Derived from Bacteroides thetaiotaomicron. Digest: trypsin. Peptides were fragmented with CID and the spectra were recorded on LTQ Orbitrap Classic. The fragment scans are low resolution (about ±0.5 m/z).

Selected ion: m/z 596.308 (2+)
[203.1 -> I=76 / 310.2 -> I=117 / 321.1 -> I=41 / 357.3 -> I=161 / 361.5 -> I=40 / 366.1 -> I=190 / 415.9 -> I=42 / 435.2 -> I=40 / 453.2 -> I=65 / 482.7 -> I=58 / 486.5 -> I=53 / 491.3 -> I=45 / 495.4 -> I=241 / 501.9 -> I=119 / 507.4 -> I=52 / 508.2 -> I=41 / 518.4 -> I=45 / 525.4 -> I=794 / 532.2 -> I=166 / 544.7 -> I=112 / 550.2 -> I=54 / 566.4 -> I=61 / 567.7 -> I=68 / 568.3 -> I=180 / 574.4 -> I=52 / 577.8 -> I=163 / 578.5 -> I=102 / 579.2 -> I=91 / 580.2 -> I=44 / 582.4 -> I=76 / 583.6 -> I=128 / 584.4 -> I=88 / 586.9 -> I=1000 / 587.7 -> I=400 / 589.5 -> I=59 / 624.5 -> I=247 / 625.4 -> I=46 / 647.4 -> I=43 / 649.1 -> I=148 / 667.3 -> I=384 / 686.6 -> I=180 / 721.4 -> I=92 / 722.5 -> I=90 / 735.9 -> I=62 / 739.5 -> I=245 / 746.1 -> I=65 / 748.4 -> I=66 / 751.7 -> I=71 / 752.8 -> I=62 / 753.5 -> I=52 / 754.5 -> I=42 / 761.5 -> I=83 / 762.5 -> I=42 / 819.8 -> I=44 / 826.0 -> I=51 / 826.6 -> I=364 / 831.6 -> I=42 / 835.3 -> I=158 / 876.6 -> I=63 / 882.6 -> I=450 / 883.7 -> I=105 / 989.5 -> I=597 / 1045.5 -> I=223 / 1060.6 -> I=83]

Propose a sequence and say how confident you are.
{"MAYSDVPAPLK": "secure, 99%"}

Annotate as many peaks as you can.
586.9 is prec-H2O++; 525.4 is y(5); 989.5 is y(9); 667.3 is b(6); 826.6 is y(8); 624.5 is y(6); 739.5 is y(7); 495.4 is y(9)++; 1045.5 is b(10); 366.1 is b(3); 568.3 is b(5); 357.3 is y(3); 835.3 is b(8); 721.4 is y(7)-H2O; 1060.6 is y(10); 203.1 is b(2); 453.2 is b(4); 550.2 is b(5)-H2O; 625.4 is y(6) iso1; 435.2 is b(4)-H2O

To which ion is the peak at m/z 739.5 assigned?
m/z 739.5 = y(7); the last 7 residues (DVPAPLK), charge 1+.

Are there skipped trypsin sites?
Missed cleavages: none.